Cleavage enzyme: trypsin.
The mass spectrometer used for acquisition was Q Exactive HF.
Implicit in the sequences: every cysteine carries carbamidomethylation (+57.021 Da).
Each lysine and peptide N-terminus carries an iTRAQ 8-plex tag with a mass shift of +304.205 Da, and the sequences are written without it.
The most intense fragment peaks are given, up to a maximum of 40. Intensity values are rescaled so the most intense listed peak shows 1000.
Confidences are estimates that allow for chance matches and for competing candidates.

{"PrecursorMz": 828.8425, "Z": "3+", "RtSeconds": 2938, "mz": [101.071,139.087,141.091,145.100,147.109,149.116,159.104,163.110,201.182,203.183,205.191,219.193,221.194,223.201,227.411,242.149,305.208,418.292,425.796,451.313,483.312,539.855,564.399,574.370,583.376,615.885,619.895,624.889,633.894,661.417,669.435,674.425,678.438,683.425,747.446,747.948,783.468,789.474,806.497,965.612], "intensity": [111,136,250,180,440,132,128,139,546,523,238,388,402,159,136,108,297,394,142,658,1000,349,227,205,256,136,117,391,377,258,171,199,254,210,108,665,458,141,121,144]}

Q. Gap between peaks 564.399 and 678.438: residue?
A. The residue mass of asparagine (N) is 114.043, which matches the gap of 114.039.

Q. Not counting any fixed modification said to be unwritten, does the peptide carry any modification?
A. Modifications to report: none.

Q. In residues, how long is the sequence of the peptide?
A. 14 residues.

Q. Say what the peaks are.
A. Q immonium (101.07), internal LQ (242.15), intact tag (305.21), b1 (418.29), b2++ (425.80), y1 (451.31), b3++ (483.31), b4++ (539.86), y2 (564.40), b5-H2O++ (574.37), b5++ (583.38), b6-H2O++ (624.89), b6++ (633.89), y3-NH3 (661.42), b7-H2O++ (674.43), y3 (678.44), b7++ (683.43), b8++ (747.95), b9++ (783.47), y4-NH3 (789.47), y4 (806.50), b3 (965.61)

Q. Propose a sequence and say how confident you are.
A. IKDLSTVEALQNLK (prob. 99%)

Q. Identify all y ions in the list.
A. y1, y2, y3 and y4.

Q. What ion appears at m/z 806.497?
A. The peak at m/z 806.497 is the ion y4, which here means the last 4 residues (QNLK), charge 1+.